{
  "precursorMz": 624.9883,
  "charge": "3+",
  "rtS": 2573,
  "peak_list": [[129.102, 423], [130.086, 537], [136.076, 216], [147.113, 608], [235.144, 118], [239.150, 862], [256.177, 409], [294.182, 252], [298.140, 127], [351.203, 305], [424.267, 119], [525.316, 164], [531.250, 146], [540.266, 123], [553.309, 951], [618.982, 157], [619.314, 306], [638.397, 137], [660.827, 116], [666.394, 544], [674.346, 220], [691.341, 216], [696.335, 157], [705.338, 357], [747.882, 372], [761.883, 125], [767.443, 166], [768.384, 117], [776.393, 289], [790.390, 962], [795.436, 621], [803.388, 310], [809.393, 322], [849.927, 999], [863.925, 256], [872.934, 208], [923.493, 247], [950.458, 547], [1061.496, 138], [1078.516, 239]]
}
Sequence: VRPAELEQFESTIGFK and a sodium ion in place of a proton (+21.982 Da), position not fixed by the fragments (90%)
Protein's organism: Homo sapiens
Precursor neutral mass: 1871.943 Da
Marked peaks: 129.10 -> y1-H2O, 130.09 -> y1-NH3, 147.11 -> y1, 239.15 -> b2-NH3, 256.18 -> b2, 294.18 -> y2, 298.14 -> internal-PAE, 351.20 -> y3, 424.27 -> b4, 525.32 -> a5, 531.25 -> y9-NH3 2+, 540.27 -> internal-PAELE, 553.31 -> b5, 618.98 -> parent-H2O 3+, 619.31 -> parent-NH3 3+, 638.40 -> a6, 660.83 -> y11 2+, 666.39 -> b6, 696.34 -> b12-H2O 2+, 705.34 -> b12 2+, 761.88 -> b13 2+, 767.44 -> a7, 790.39 -> b14 2+, 795.44 -> b7, 803.39 -> y7, 809.39 -> y14 2+, 863.93 -> b15 2+, 923.49 -> b8, 950.46 -> y8, 1061.50 -> y9-NH3, 1078.52 -> y9

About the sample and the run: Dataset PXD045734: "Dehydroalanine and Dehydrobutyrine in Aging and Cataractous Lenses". The biological source of the sample is Homo sapiens. Conditions of this sample: material: lens fiber cells; extract: urea-insoluble fraction. The sample was digested using trypsin. Tandem mass spectra were obtained on Q Exactive by means of HCD fragmentation.